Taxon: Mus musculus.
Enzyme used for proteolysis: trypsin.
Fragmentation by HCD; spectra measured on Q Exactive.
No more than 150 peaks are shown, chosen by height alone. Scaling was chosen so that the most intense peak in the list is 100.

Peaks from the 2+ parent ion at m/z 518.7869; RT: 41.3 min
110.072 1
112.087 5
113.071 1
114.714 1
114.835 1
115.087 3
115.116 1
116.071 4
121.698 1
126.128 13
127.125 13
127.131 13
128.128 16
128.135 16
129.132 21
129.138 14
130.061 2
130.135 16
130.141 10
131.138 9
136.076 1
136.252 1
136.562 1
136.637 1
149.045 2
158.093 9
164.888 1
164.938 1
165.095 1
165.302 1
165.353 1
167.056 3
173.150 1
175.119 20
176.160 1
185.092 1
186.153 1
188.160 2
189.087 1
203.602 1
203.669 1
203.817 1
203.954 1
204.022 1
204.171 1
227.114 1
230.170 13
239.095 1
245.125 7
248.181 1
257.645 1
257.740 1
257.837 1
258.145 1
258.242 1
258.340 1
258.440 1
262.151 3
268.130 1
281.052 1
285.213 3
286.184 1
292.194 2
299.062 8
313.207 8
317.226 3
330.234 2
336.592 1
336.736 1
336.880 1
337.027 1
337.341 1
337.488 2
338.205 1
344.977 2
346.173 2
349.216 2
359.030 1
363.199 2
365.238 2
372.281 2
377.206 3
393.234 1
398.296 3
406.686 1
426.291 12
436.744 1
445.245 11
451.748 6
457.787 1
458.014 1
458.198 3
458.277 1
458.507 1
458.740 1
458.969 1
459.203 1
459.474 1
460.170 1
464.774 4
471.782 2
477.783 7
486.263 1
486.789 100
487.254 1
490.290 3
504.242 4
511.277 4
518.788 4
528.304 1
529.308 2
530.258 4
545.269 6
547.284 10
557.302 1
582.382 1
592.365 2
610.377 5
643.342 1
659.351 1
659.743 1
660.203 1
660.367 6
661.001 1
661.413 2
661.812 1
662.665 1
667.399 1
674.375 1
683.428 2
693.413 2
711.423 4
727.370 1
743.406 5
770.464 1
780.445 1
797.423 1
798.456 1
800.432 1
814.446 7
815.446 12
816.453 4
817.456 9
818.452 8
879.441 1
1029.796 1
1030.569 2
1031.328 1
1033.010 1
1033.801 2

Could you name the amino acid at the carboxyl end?
R (arginine).

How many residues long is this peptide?
Length: 7 residues.

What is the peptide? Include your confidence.
[TMT6plex]-M[Oxidation]LPSTSR
Probability: 98%

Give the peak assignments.
  175.119 y1
  262.151 y2
  363.199 y3
  547.284 y5
  660.367 y6
  377.206 b1
  490.290 b2
  674.375 b4
  158.093 y1-NH3
  245.125 y2-NH3
  346.173 y3-NH3
  530.258 y5-NH3
  643.342 y6-NH3
  426.291 b2-CH4SO
  610.377 b4-CH4SO
  711.423 b5-CH4SO
  798.456 b6-CH4SO
  486.789 precursor-CH4SO++
  518.788 precursor++
  112.087 imm R-NH3
  230.170 whole tag
  126.128 reporter
  127.125 reporter
  127.131 reporter
  128.128 reporter
  128.135 reporter
  129.132 reporter
  129.138 reporter
  130.135 reporter
  130.141 reporter
  131.138 reporter